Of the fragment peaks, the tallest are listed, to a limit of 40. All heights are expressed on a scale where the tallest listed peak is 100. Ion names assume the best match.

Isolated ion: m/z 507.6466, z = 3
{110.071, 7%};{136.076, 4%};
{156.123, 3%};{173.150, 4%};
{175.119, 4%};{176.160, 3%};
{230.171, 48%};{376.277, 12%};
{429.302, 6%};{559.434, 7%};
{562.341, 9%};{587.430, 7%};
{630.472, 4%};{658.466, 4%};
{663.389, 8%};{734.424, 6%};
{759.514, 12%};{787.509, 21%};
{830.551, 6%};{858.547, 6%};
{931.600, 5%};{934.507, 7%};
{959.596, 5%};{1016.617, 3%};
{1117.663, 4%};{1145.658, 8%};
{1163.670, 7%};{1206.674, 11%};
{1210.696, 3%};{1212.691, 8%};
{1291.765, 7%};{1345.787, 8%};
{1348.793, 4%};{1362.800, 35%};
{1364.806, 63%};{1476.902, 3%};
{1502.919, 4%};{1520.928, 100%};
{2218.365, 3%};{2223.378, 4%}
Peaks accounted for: {"376.28": "y1", "562.34": "y3", "663.39": "y4", "734.42": "y5", "934.51": "y7", "587.43": "b1", "658.47": "b2", "787.51": "b3", "858.55": "b4", "959.60": "b5", "1016.62": "b6", "1145.66": "b7", "559.43": "a1", "630.47": "a2", "759.51": "a3", "830.55": "a4", "931.60": "a5", "1117.66": "a7", "1520.93": "prec", "230.17": "tag ion"}
Putative peptide: (+229.16)-K(+229.16)AEATGEK(+229.16)
Confidence: 0.99
Other possibilities: n/a
Modifications: a TMT 6/10/11-plex tag on the N-terminus, a TMT 6/10/11-plex tag on K1 and a TMT 6/10/11-plex tag on K8; Mass error: +0.1 ppm; Bonds covered: 7 of 7; Species: Homo sapiens; Neutral mass: 1519.918 Da; Stretches of unproven order: none

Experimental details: Sample from Homo sapiens. Sample details: strain: iPSC line with NKX2-1 GFP and SFTPC tdTomato reporters; material: iPSC-derived alveolar epithelial type 2 cells; genotype: doxycycline-inducible KRAS G12D in AAVS1; extract: whole proteome; tmt mix: doxycycline vs vehicle. Digestion enzyme: trypsin. Instrument = Q Exactive HF-X. Fragments with a clear isotope pattern were recalculated as singly charged ions.